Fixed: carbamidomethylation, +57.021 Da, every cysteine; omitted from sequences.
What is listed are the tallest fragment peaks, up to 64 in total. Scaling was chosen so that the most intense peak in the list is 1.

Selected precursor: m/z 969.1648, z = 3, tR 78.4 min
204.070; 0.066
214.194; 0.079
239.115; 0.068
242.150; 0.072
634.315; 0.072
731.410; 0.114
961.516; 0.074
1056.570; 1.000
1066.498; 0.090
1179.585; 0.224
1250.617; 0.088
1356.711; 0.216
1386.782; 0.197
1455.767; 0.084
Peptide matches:
* RYQGEFIDGIAAEVDGKPIDELNVTR | 90%
Mods: none | Formula: C127H201N35O43 | Precursor mass error: +3.7 ppm | Measured neutral mass: 2904.473 Da
Identified fragments:
204.070; 0.066 "unassigned"
214.194; 0.079 "unassigned"
239.115; 0.068 "unassigned"
242.150; 0.072 "internal GIA"
634.315; 0.072 "unassigned"
731.410; 0.114 "y6"
961.516; 0.074 "unassigned"
1056.570; 1.000 "y9"
1066.498; 0.090 "b9"
1179.585; 0.224 "b10"
1250.617; 0.088 "b11"
1356.711; 0.216 "y12"
1386.782; 0.197 "unassigned"
1455.767; 0.084 "y13"

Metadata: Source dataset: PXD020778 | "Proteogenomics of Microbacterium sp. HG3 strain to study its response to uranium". This sample is of Microbacterium sp. origin. The sample: strain: HG3. Digestion: trypsin. Instrument | Q Exactive HF.